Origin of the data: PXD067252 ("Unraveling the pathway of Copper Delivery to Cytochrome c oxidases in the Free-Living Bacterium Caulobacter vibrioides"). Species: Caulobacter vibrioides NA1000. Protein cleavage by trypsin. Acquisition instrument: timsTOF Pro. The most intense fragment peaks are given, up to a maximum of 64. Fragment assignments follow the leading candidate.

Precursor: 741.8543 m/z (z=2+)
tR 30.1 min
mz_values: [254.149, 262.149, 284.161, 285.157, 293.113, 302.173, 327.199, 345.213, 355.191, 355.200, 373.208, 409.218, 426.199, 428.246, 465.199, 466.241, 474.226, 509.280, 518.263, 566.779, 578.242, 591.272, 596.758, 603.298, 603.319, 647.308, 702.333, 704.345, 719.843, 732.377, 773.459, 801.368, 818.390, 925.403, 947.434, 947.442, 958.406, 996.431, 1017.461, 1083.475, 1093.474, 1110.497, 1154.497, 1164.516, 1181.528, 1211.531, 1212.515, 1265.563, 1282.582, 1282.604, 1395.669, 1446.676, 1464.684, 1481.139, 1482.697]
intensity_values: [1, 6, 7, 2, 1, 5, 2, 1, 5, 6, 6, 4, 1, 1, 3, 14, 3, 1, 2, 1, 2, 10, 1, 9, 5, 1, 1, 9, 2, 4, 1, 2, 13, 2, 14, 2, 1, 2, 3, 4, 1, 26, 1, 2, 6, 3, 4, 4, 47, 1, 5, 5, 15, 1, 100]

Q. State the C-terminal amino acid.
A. It is arginine (R).

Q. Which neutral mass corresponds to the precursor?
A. It comes to 1481.694 Da, via (m/z − 1.00728) × 2.

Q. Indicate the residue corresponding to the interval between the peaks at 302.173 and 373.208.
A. Gap of 71.035 observed, consistent with residue mass 71.037 for alanine (A).

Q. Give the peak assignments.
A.
m/z 262.15: y2
m/z 284.16: b3-H2O
m/z 293.11: int(YE)
m/z 302.17: b3
m/z 345.21: a4
m/z 355.20: b4-H2O
m/z 373.21: b4
m/z 409.22: y3
m/z 465.20: int(TAYE)
m/z 466.24: y4
m/z 474.23: y8^2
m/z 518.26: b5-H2O
m/z 591.27: y10^2
m/z 603.30: y5
m/z 647.31: b6-H2O
m/z 704.35: y6
m/z 801.37: y7-NH3
m/z 818.39: y7
m/z 947.43: y8
m/z 1017.46: b9
m/z 1093.47: y9-NH3
m/z 1110.50: y9
m/z 1164.52: y10-NH3
m/z 1181.53: y10
m/z 1265.56: y11-NH3
m/z 1282.58: y11
m/z 1395.67: y12
m/z 1482.70: precursor

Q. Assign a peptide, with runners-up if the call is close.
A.
- SITAYENTHGFSR (99%)

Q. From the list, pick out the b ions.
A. b3, b4 and b9.